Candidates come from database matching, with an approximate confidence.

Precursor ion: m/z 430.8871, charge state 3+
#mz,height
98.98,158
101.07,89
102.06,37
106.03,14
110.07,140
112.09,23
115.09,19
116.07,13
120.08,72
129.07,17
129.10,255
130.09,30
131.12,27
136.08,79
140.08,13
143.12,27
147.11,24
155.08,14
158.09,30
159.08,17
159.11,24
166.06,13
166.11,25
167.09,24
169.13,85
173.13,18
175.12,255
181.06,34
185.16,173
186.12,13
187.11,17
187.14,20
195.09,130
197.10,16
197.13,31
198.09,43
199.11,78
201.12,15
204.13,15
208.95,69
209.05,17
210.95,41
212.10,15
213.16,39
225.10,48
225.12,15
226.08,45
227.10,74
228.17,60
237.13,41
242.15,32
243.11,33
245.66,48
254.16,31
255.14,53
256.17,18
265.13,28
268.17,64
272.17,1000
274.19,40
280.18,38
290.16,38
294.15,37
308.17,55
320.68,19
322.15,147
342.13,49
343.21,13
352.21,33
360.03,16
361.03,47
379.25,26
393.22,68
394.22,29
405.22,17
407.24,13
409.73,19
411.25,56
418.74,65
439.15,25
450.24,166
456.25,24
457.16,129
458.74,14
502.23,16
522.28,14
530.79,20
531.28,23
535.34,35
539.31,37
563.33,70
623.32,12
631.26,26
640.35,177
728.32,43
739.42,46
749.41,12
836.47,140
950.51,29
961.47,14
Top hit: (cam)-VVHGIPEDDPR
Posterior probability: 60%
Next best: VVH(cam)GIPEDDPR (confidence 15%)
The fragments leave the site open.
Annotated peaks, assuming the first: 102.06 immonium E, 110.07 immonium H, 112.09 immonium R-17, 129.10 a1, 158.09 y1-17, 175.12 y1, 228.17 a2, 254.16 y2-18, 255.14 y2-17, 256.17 b2, 272.17 y2, 294.15 int. VHG, 308.17 int. HGI, 342.13 int. PED, 393.22 b3, 405.22 int. HGIP, 450.24 b4, 457.16 int. PEDD, 502.23 y4, 563.33 b5, 631.26 y5, 728.32 y6

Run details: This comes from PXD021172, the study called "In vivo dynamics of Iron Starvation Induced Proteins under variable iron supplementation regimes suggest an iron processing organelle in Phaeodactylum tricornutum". Sample organism: Phaeodactylum tricornutum. Experimental condition: material: cells. The digesting enzyme was trypsin. Instrument | Q Exactive Plus.